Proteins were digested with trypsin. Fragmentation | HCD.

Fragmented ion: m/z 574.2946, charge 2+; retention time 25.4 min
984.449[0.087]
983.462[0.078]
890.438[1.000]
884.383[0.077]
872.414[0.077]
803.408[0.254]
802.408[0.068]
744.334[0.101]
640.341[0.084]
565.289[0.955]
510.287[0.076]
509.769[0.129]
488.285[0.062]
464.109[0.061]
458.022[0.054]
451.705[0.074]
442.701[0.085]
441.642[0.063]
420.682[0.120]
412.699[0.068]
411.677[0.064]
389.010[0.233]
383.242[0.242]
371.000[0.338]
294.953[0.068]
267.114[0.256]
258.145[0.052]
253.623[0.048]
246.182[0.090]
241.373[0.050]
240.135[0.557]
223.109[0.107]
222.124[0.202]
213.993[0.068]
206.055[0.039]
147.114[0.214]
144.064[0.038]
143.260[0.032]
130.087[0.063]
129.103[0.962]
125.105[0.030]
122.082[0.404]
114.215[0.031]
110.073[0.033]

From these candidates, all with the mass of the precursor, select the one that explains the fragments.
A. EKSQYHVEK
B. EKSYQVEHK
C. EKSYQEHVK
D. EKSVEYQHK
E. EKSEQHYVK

The answer is C. b and y ion matches: 6 for A, 6 for B, 9 for C, 5 for D and 7 for E.

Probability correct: 99%
Peak identities: Imm-H = 110.073, y1-H2O+ = 129.103, y1-NH3+ = 130.087, y1+ = 147.114, b2-H2O+ = 240.135, y2+ = 246.182, b2+ = 258.145, y3+ = 383.242, b7-H2O++ = 442.701, b7++ = 451.705, y8++ = 509.769, parent-H2O++ = 565.289, y5+ = 640.341, y6+ = 803.408, b7-H2O+ = 884.383, y7+ = 890.438, b8-H2O+ = 983.462, b8-NH3+ = 984.449